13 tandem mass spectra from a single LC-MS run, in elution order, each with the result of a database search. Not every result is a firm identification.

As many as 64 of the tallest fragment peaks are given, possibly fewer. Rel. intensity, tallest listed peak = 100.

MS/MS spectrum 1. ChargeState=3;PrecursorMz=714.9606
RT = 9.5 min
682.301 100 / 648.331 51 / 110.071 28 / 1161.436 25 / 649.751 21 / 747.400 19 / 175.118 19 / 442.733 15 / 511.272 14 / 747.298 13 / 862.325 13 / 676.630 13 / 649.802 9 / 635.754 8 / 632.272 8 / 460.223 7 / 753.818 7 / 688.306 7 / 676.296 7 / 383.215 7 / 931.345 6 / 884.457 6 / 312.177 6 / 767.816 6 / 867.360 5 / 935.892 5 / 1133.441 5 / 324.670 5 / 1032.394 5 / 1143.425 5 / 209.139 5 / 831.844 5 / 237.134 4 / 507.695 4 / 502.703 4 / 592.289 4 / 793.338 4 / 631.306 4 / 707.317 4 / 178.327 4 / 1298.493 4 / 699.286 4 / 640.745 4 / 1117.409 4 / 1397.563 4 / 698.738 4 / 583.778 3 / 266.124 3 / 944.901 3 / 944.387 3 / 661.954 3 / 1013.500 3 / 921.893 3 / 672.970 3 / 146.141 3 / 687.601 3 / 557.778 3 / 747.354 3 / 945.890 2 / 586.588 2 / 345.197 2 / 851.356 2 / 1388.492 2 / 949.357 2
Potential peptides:
1. [+229.1629]-DDGDDDS[+79.9663]TEHVHQAHR (0.80)
2. [+229.1629]-DDGDDDST[+79.9663]EHVHQAHR (0.15)
The doubt is over which residue is modified.
Marked peaks (top candidate): y1 = 175.118; y2 = 312.177; y3 = 383.215; y4 = 511.272; y5 = 648.331; y5++ = 324.670; y6 = 747.400; y7 = 884.457; y7++ = 442.733; y8 = 1013.500; y9++ = 557.778; b1 = 345.197; b2 = 460.223; b4 = 632.272; b5 = 747.298; b6 = 862.325; b10++ = 698.738; y5-NH3 = 631.306; y10-H3PO4++ = 592.289; y11-H3PO4++ = 649.802; y12-H3PO4++ = 707.317; y14-H3PO4++ = 793.338; b7-H3PO4 = 931.345; b8-H3PO4 = 1032.394; b9-H3PO4 = 1161.436; b10-H3PO4 = 1298.493; b10-H3PO4++ = 649.751; b11-H3PO4 = 1397.563; b11-H3PO4++ = 699.286; b12-H3PO4++ = 767.816; b13-H3PO4++ = 831.844; b14-H3PO4++ = 867.360; b15-H3PO4++ = 935.892; precursor-H3PO4+++ = 682.301; HV-CO internal = 209.139; HV internal = 237.134; HQ internal = 266.124; imm H = 110.071

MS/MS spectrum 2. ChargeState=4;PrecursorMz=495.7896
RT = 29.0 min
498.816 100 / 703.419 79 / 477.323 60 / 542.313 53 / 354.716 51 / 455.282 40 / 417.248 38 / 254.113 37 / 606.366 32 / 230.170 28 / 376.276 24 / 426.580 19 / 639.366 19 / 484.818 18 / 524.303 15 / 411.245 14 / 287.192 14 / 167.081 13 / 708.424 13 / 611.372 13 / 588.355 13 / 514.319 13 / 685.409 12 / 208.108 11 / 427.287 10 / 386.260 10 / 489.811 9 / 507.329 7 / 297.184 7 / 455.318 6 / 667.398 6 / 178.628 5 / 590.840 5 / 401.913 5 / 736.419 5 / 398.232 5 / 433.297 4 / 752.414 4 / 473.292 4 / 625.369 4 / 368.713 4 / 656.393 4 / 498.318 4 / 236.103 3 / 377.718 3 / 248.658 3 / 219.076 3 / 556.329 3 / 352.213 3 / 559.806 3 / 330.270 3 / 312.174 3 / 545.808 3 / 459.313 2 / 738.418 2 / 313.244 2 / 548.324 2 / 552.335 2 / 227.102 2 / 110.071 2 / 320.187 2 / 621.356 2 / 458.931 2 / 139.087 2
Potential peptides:
1. [+229.1629]-GPASPK[+229.1629]DS[-18.0106]PPETK[+229.1629] (0.80)
2. [+229.1629]-GPAS[-18.0106]PK[+229.1629]DSPPETK[+229.1629] (0.05)
The doubt is over which residue is modified.
Marked peaks (top candidate): y1 = 376.276; y2 = 477.323; y3 = 606.366; y4 = 703.419; y4++ = 352.213; b1 = 287.192; b3 = 455.282; b4 = 542.313; b5 = 639.366; b6++ = 498.816; b7++ = 556.329; b8++ = 590.840; b11++ = 752.414; y2-H2O = 459.313; y3-H2O = 588.355; y4-H2O = 685.409; b4-H2O = 524.303; b5-H2O = 621.356; b6-H2O++ = 489.811; a3 = 427.287; a4 = 514.319; a5 = 611.372; S[-18.0106]P-CO internal = 139.087; S[-18.0106]P internal = 167.081; PE internal = 227.102; PK[+229.1629] internal = 455.318; K[+229.1629]D internal = 473.292; PK[+229.1629]DS[-18.0106]P internal = 736.419; cleaved tag = 230.170

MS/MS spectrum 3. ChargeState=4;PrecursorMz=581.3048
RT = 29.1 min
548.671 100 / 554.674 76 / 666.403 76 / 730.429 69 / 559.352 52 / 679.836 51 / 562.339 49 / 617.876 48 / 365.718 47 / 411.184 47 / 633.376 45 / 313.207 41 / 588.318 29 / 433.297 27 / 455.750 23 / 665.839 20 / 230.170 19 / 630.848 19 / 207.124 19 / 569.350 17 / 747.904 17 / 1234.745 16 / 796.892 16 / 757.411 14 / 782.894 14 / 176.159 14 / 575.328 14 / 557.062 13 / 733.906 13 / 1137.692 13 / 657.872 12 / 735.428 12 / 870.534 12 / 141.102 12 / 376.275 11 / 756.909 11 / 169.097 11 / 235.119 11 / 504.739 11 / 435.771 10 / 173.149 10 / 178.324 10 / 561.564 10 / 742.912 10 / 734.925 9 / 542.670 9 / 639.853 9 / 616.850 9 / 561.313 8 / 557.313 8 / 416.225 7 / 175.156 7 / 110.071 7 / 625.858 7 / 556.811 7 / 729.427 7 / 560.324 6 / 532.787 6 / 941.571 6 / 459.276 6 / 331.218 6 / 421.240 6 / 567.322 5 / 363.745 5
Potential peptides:
1. [+229.1629]-TGAEPRS[+79.9663]PGPVPHPAQ[+0.9840]GK[+229.1629] (0.90)
Marked peaks: y1 = 376.275; y2 = 433.297; y3 = 562.339; y4 = 633.376; y5 = 730.429; y5++ = 365.718; y11++ = 657.872; b1 = 331.218; b3 = 459.276; b4 = 588.318; b6++ = 421.240; b7++ = 504.739; b11++ = 679.836; b13++ = 796.892; b7-H3PO4++ = 455.750; b9-H3PO4++ = 532.787; b11-H3PO4++ = 630.848; b13-H3PO4++ = 747.904; a4 = 560.324; precursor-H3PO4++++ = 556.811; imm H = 110.071; cleaved tag = 230.170; precursor-H3PO4++++ isotope = 557.062; precursor-H3PO4++++ 2nd isotope = 557.313

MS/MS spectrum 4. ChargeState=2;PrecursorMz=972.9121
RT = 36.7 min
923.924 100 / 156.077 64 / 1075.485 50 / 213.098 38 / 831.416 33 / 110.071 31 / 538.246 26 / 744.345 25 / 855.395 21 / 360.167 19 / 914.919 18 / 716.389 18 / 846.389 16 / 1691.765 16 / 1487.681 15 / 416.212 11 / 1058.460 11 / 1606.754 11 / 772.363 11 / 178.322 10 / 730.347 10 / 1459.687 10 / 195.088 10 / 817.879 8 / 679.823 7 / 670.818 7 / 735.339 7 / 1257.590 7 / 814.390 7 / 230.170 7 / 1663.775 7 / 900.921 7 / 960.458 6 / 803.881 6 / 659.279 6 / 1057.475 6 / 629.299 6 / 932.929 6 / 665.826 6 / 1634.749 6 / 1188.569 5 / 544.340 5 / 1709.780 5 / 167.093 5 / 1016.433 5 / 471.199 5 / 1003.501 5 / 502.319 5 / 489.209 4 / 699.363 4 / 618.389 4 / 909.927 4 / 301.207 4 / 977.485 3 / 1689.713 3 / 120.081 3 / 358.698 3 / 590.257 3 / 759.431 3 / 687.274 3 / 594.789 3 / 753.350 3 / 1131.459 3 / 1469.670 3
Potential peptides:
1. [+229.1629]-ASRGDDEDIS[+79.9663]TEFGH (0.99)
Marked peaks: y1 = 156.077; y2 = 213.098; y3 = 360.167; y4 = 489.209; y5 = 590.257; b1 = 301.207; b3 = 544.340; b5 = 716.389; b6 = 831.416; b7 = 960.458; b8 = 1075.485; b8++ = 538.246; b9 = 1188.569; b9++ = 594.789; y2-H2O = 195.088; y4-H2O = 471.199; y6-H3PO4 = 659.279; y7-H3PO4 = 772.363; y9-H3PO4 = 1016.433; y10-H3PO4 = 1131.459; b5-NH3 = 699.363; b6-NH3 = 814.390; b8-H2O = 1057.475; b8-NH3 = 1058.460; b10-H3PO4 = 1257.590; b10-H3PO4++ = 629.299; b11-H3PO4++ = 679.823; b12-H3PO4 = 1487.681; b12-H3PO4++ = 744.345; b13-H3PO4 = 1634.749; b13-H3PO4++ = 817.879; b14-H3PO4 = 1691.765; b14-H3PO4++ = 846.389; precursor-H3PO4++ = 923.924; imm H = 110.071; imm F = 120.081; cleaved tag = 230.170

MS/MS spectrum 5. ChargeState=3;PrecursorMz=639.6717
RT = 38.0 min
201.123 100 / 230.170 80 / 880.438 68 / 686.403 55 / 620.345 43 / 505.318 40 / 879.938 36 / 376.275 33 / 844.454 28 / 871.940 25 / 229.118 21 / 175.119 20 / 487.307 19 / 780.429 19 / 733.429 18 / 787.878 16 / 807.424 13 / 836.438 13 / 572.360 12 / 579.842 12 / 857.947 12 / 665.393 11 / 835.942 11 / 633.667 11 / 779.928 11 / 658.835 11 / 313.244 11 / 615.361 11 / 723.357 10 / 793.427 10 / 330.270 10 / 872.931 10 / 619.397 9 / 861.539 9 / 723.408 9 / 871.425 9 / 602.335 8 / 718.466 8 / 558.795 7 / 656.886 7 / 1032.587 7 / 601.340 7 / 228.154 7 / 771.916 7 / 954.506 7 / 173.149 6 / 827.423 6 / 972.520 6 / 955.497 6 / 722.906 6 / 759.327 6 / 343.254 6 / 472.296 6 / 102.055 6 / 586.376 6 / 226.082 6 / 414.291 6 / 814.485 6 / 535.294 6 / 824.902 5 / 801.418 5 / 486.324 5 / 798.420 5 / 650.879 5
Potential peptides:
1. [+229.1629]-LEEAEK[+229.1629]AADES[-18.0106]ER (0.55)
2. [+229.1629]-LEEAEK[+229.1629]AAD[-18.0106]ESER (0.20)
3. [+229.1629]-LEEAEK[+229.1629]AADE[-18.0106]SER (0.10)
The doubt is over which residue is modified.
Marked peaks (top candidate): y1 = 175.119; y7 = 759.327; y8++ = 558.795; y10++ = 658.835; y11++ = 723.357; y12++ = 787.878; b1 = 343.254; b2 = 472.296; b3 = 601.340; b5 = 801.418; b6++ = 579.842; b7++ = 615.361; b8++ = 650.879; b11++ = 807.424; b12++ = 871.940; b11-H2O++ = 798.420; precursor-H2O+++ = 633.667; imm E = 102.055; cleaved tag = 230.170

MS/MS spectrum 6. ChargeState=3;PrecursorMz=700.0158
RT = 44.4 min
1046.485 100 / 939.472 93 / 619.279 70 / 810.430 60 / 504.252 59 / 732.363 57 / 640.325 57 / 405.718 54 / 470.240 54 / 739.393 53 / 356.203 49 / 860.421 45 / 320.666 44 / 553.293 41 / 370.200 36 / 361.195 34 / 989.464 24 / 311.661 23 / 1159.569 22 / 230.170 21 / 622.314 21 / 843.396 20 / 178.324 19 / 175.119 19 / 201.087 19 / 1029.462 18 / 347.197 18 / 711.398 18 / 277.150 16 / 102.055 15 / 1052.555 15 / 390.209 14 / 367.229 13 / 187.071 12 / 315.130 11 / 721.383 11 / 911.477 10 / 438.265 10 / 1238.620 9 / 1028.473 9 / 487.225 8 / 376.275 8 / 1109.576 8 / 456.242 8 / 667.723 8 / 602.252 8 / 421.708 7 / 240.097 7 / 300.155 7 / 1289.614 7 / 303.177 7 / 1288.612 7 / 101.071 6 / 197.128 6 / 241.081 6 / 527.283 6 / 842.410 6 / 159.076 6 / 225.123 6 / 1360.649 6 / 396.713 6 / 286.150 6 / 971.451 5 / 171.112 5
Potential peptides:
1. [+229.1629]-HADSVAELGEQIDNSQR (0.75)
Marked peaks: y1 = 175.119; y2 = 303.177; y3 = 390.209; y4 = 504.252; y5 = 619.279; y6 = 732.363; y7 = 860.421; y8 = 989.464; y9 = 1046.485; y10 = 1159.569; y11 = 1288.612; b1 = 367.229; b2 = 438.265; b3 = 553.293; b3++ = 277.150; b4 = 640.325; b4++ = 320.666; b5 = 739.393; b5++ = 370.200; b6 = 810.430; b6++ = 405.718; b7 = 939.472; b7++ = 470.240; b8 = 1052.555; b9 = 1109.576; b10 = 1238.620; y2-NH3 = 286.150; y4-NH3 = 487.225; y5-NH3 = 602.252; y7-H2O = 842.410; y7-NH3 = 843.396; y7-H2O++ = 421.708; y8-H2O = 971.451; y9-H2O = 1028.473; y9-NH3 = 1029.462; b4-H2O = 622.314; b4-H2O++ = 311.661; b5-H2O = 721.383; b5-H2O++ = 361.195; b6-H2O++ = 396.713; a5 = 711.398; a7 = 911.477; AD-CO internal = 159.076; VA internal = 171.112; AD internal = 187.071; AE internal = 201.087; VAE internal = 300.155; GEQ internal = 315.130; imm Q = 101.071; imm E = 102.055; cleaved tag = 230.170; y11 isotope = 1289.614

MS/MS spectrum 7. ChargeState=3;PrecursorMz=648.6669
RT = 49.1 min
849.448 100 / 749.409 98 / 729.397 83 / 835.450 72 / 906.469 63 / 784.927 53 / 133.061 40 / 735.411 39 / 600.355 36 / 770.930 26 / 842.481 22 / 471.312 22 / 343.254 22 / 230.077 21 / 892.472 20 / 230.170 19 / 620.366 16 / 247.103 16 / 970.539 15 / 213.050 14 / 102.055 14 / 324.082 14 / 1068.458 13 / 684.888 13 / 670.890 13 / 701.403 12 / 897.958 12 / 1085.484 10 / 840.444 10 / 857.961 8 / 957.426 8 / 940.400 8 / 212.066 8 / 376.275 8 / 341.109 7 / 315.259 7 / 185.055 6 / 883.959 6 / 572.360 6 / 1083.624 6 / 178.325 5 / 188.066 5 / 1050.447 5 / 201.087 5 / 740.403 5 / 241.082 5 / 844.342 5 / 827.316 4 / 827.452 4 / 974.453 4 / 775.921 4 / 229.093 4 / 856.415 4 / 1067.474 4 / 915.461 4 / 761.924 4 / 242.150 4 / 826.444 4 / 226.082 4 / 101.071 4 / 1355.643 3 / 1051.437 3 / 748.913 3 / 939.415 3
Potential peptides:
1. [+229.1629]-LQEEIQLREEAENN (0.99)
Marked peaks: y1 = 133.061; y2 = 247.103; y8 = 974.453; b1 = 343.254; b2 = 471.312; b3 = 600.355; b4 = 729.397; b5 = 842.481; b6 = 970.539; b7 = 1083.624; b8++ = 620.366; b9++ = 684.888; b10++ = 749.409; b11++ = 784.927; b12++ = 849.448; b13++ = 906.469; y2-H2O = 229.093; y2-NH3 = 230.077; y7-NH3 = 844.342; y8-NH3 = 957.426; y9-NH3 = 1085.484; b10-H2O++ = 740.403; b11-H2O++ = 775.921; b12-H2O++ = 840.444; b13-NH3++ = 897.958; a1 = 315.259; a3 = 572.360; a4 = 701.403; EA internal = 201.087; IQ internal = 242.150; imm Q = 101.071; imm E = 102.055; cleaved tag = 230.170

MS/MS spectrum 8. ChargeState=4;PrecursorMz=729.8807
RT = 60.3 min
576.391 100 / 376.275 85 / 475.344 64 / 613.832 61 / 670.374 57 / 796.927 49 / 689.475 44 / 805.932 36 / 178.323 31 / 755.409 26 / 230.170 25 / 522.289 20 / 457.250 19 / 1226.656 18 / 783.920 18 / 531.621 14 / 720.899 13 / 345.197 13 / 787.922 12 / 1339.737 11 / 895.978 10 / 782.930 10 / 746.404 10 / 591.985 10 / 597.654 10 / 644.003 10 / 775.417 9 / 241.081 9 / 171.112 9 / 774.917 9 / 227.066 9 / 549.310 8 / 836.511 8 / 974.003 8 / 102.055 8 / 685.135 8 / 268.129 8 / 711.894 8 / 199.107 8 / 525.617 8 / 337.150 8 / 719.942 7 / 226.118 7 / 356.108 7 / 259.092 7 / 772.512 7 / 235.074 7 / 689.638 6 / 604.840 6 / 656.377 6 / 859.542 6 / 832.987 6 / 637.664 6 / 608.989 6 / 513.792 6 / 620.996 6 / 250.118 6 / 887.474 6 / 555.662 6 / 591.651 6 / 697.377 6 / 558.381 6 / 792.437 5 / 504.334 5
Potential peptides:
1. [+229.1629]-DIRPSDIAQ[+0.9840]ITS[+79.9663]TPTSSM[+15.9949]LTVK[+229.1629] (0.90)
Marked peaks: y1 = 376.275; y2 = 475.344; y3 = 576.391; y4 = 689.475; y5 = 836.511; y9++ = 604.840; b1 = 345.197; b6++ = 457.250; b7++ = 513.792; b8++ = 549.310; b9 = 1226.656; b9++ = 613.832; b10 = 1339.737; b10++ = 670.374; b11++ = 720.899; y3-H2O = 558.381; y5-CH4SO = 772.512; y6-CH4SO = 859.542; b11-H2O++ = 711.894; b12-H3PO4++ = 755.409; b13-H3PO4++ = 805.932; TP-CO internal = 171.112; TP internal = 199.107; SM[+15.9949] internal = 235.074; cleaved tag = 230.170

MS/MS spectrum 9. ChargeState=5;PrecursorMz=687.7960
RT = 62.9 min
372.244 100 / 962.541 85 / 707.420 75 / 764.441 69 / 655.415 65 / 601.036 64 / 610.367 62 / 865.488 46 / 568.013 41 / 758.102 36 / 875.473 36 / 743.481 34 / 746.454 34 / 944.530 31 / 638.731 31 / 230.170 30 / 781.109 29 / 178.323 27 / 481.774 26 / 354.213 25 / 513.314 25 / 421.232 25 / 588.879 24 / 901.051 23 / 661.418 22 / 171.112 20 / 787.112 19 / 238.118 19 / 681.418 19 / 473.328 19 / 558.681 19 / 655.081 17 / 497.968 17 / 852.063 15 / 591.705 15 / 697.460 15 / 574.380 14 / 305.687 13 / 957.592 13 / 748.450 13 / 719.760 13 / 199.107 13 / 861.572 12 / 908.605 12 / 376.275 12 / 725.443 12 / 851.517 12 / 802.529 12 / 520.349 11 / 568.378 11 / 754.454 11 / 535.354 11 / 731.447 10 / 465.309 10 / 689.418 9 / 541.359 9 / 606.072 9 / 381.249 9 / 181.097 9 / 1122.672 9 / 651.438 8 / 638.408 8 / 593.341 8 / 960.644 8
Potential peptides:
1. [+229.1629]-SK[+229.1629]S[+79.9663]PPK[+229.1629]VPIVIQDDSLPTGPPPQIR at M+1 (0.80)
2. [+229.1629]-S[+79.9663]K[+229.1629]SPPK[+229.1629]VPIVIQDDSLPTGPPPQIR at M+1 (0.15)
The doubt is over which residue is modified.
Marked peaks (top candidate): y4 = 513.314; y5 = 610.367; y5++ = 305.687; y6 = 707.420; y6++ = 354.213; y7 = 764.441; y8 = 865.488; y9 = 962.541; y9++ = 481.774; b3++ = 421.232; b7++ = 746.454; b7+++ = 497.968; b9++ = 851.517; b9+++ = 568.013; b10++ = 901.051; b10+++ = 601.036; b11++ = 957.592; b11+++ = 638.731; b12+++ = 681.418; b13+++ = 719.760; b14+++ = 758.102; b15+++ = 787.112; y5-NH3 = 593.341; y9-H2O = 944.530; b3-H3PO4 = 743.481; b3-H3PO4++ = 372.244; b7-H3PO4++ = 697.460; b9-H3PO4++ = 802.529; b10-H3PO4++ = 852.063; b11-H3PO4++ = 908.605; PT-CO internal = 171.112; PT-H2O internal = 181.097; PT internal = 199.107; PPK[+229.1629]V internal = 651.438; PPK[+229.1629]VPI internal = 861.572; cleaved tag = 230.170

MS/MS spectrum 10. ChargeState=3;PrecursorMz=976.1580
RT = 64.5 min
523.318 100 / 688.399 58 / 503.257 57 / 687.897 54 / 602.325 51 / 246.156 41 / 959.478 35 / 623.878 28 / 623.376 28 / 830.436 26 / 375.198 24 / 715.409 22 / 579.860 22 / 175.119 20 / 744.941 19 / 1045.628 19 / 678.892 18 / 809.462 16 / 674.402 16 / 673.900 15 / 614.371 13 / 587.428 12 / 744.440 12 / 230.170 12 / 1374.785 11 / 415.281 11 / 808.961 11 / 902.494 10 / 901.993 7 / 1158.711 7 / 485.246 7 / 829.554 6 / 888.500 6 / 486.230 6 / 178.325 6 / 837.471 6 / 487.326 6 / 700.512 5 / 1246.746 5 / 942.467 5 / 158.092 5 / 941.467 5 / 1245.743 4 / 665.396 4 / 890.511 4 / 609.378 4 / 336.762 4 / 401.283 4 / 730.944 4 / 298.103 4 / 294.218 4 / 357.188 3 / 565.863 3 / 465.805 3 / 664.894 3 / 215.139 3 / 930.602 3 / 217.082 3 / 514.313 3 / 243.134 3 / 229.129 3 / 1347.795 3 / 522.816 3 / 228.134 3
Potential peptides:
1. [+229.1629]-K[+229.1629]LETDLTQLQSEVEDAC[+45.9877]RDAR at M+2 (0.30)
2. [+229.1629]-K[+229.1629]LETDLTQLQ[+0.9840]SEVEDAC[+45.9877]RDAR at M+1 (0.30)
3. [+229.1629]-K[+229.1629]LETDLTQ[+0.9840]LQSEVEDAC[+45.9877]RDAR at M+1 (0.25)
A deamidated peptide is hard to tell from a heavier isotope of the unmodified one.
Marked peaks (top candidate): y1 = 175.119; y2 = 246.156; b1 = 587.428; b1++ = 294.218; b2 = 700.512; b3 = 829.554; b3++ = 415.281; b4 = 930.602; b4++ = 465.805; b5 = 1045.628; b5++ = 523.318; b6 = 1158.711; b6++ = 579.860; y1-NH3 = 158.092; y2-NH3 = 229.129; b5-H2O++ = 514.313; cleaved tag = 230.170

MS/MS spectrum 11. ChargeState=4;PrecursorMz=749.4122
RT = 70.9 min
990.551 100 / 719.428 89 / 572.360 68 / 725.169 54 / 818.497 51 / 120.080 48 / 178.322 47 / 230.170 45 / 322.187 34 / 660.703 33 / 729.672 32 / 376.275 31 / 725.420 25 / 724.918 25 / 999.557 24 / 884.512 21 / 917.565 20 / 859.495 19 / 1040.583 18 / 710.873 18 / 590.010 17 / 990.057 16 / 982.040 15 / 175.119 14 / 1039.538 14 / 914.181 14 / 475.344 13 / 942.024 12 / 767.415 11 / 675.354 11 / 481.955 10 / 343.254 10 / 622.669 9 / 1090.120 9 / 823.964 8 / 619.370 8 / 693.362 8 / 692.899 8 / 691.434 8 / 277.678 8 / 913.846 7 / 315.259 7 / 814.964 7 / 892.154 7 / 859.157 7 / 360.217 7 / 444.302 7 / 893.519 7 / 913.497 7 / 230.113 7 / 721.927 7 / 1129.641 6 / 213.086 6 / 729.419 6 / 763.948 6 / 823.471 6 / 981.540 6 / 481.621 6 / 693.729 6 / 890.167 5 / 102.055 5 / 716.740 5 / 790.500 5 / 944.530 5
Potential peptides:
1. [+229.1629]-ITQFVVPDLQ[+0.9840]T[+79.9663]K[+229.1629]EK[+229.1629]YNFR (0.50)
2. [+229.1629]-ITQFVVPDLQT[+79.9663]K[+229.1629]EK[+229.1629]YN[+0.9840]FR (0.40)
Marked peaks (top candidate): y1 = 175.119; y2 = 322.187; y7++ = 721.927; y7+++ = 481.621; y10+++ = 622.669; y12++ = 1039.538; y12+++ = 693.362; b1 = 343.254; b2 = 444.302; b3 = 572.360; b4 = 719.428; b5 = 818.497; b6 = 917.565; b8 = 1129.641; y10-H3PO4++ = 884.512; y11-H3PO4++ = 942.024; y12-H3PO4++ = 990.551; a1 = 315.259; a4 = 691.434; a5 = 790.500; precursor-H3PO4++++ = 724.918; PD internal = 213.086; TQ internal = 230.113; imm E = 102.055; imm F = 120.080; cleaved tag = 230.170; y7+++ isotope = 481.955; precursor-H3PO4++++ isotope = 725.169; precursor-H3PO4++++ 2nd isotope = 725.420

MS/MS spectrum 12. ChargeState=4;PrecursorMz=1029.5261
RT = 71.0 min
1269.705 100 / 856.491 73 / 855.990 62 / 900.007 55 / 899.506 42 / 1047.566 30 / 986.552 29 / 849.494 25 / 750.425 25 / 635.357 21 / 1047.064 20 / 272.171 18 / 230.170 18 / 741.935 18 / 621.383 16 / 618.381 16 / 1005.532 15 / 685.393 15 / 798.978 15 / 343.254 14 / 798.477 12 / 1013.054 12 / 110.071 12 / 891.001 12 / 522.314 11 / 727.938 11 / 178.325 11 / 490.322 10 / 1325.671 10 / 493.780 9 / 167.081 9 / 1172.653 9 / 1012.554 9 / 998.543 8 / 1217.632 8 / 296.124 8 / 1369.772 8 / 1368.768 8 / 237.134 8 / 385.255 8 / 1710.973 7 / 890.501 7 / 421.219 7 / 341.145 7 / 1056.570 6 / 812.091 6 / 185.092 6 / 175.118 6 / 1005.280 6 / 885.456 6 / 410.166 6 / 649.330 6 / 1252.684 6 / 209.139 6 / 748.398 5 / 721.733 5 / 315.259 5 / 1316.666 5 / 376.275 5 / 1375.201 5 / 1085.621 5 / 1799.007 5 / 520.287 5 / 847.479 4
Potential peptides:
1. [+229.1629]-LFQPSRPSLNLLDSPES[+79.9663]PQDSQVPSVHVEVHLPR at M+1 (0.85)
2. [+229.1629]-LFQPSRPSLNLLDSPESPQDS[+79.9663]QVPSVHVEVHLPR at M+1 (0.05)
3. [+229.1629]-LFQPSRPSLNLLDS[+79.9663]PESPQDSQVPSVHVEVHLPR at M+1 (0.05)
The doubt is over which residue is modified.
Marked peaks (top candidate): y1 = 175.118; y2 = 272.171; y3 = 385.255; y4 = 522.314; y5 = 621.383; y6 = 750.425; y7 = 849.494; y8 = 986.552; y8++ = 493.780; y9 = 1085.621; y10 = 1172.653; y11 = 1269.705; y11++ = 635.357; y12 = 1368.768; b1 = 343.254; b2 = 490.322; b3 = 618.381; b10 = 1369.772; b10++ = 685.393; b11++ = 741.935; b12++ = 798.477; b13 = 1710.973; b13++ = 855.990; b14++ = 899.506; b16++ = 1012.554; y11-NH3 = 1252.684; b13-NH3++ = 847.479; b14-H2O++ = 890.501; b14-NH3++ = 891.001; b17-H3PO4++ = 1047.064; a1 = 315.259; PS-H2O internal = 167.081; PS internal = 185.092; VH-CO internal = 209.139; VH internal = 237.134; PQD internal = 341.145; PSVH internal = 421.219; PSVHV internal = 520.287; PSVHVE internal = 649.330; imm H = 110.071; cleaved tag = 230.170; b12++ isotope = 798.978; b13++ isotope = 856.491; b14++ isotope = 900.007; b16++ isotope = 1013.054; b17-H3PO4++ isotope = 1047.566

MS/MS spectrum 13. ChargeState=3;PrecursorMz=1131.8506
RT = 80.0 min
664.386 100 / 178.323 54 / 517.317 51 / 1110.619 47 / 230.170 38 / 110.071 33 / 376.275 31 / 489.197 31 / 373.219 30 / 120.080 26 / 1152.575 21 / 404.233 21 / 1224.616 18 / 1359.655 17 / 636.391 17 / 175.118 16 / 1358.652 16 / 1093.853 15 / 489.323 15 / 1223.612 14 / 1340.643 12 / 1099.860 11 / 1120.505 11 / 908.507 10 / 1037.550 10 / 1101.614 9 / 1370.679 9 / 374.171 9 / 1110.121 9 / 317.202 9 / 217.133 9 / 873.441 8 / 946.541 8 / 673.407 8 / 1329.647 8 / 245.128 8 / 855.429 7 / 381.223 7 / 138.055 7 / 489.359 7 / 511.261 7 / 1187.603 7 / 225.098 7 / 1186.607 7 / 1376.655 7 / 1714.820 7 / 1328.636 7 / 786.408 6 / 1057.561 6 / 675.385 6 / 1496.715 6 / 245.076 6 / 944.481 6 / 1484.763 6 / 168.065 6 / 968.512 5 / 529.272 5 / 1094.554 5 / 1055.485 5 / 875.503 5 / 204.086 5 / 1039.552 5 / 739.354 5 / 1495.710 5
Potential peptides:
1. [+229.1629]-SSLFPFEDAFLDDSHGDQALSSGLSS[+79.9663]PTR at M+1 (0.80)
2. [+229.1629]-SSLFPFEDAFLDDSHGDQALSSGLS[+79.9663]SPTR at M+1 (0.15)
The doubt is over which residue is modified.
Marked peaks (top candidate): y1 = 175.118; y3 = 373.219; b1 = 317.202; b2 = 404.233; b3 = 517.317; b4 = 664.386; b6 = 908.507; b7 = 1037.550; b8 = 1152.575; b9 = 1223.612; b10 = 1370.679; b17++ = 1055.485; y5-H3PO4 = 529.272; y8-H3PO4 = 786.408; y9-H3PO4 = 873.441; y11-H3PO4 = 1057.561; a3 = 489.323; a4 = 636.391; FP-CO internal = 217.133; SH internal = 225.098; ED internal = 245.076; FP internal = 245.128; PFE internal = 374.171; PFED internal = 489.197; imm H = 110.071; imm F = 120.080; cleaved tag = 230.170; b9 isotope = 1224.616

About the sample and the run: Taxon: Mus musculus. Conditions of this sample: strain: C57BL/6J; material: quadriceps muscle; extract: TiO2 phosphopeptide enrichment (acetyl-lysine flow-through); sex: female; mixed groups: young, aged, aged + Corylin, pooled reference. Digestion: trypsin. The experiment used Orbitrap Fusion Lumos as its mass spectrometer.